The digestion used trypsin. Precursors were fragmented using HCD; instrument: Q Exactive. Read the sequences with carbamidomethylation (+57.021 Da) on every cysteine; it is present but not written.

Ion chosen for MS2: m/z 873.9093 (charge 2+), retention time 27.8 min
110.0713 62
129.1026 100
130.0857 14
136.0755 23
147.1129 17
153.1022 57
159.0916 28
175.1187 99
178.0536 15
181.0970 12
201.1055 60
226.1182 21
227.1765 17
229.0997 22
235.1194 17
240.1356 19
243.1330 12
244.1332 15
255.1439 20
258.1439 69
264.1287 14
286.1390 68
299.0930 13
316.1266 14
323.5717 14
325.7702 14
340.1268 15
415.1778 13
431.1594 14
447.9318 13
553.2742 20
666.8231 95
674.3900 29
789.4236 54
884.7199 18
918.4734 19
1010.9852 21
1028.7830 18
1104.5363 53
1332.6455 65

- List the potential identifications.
  1. DGIEPMWEDEKNKR | 99%

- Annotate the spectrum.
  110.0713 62 ?
129.1026 100 ?
130.0857 14 ?
136.0755 23 ?
147.1129 17 ?
153.1022 57 ?
159.0916 28 imm. W
175.1187 99 y1+
178.0536 15 ?
181.0970 12 ?
201.1055 60 internal PM-CO
226.1182 21 ?
227.1765 17 ?
229.0997 22 internal PM
235.1194 17 ?
240.1356 19 ?
243.1330 12 internal IE
244.1332 15 ?
255.1439 20 ?
258.1439 69 a3+
264.1287 14 ?
286.1390 68 b3+
299.0930 13 ?
316.1266 14 internal WE
323.5717 14 ?
325.7702 14 ?
340.1268 15 ?
415.1778 13 b4+
431.1594 14 ?
447.9318 13 ?
553.2742 20 ?
666.8231 95 y10++
674.3900 29 y5+
789.4236 54 y6+
884.7199 18 ?
918.4734 19 y7+
1010.9852 21 ?
1028.7830 18 ?
1104.5363 53 y8+
1332.6455 65 y10+

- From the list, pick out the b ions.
  b3 and b4.

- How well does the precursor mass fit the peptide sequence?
  Computed m/z 873.9094, giving -0.1 ppm error.

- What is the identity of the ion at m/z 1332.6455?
  At m/z 1332.6455: y10+, corresponding to the last 10 residues (PMWEDEKNKR), charge 1+.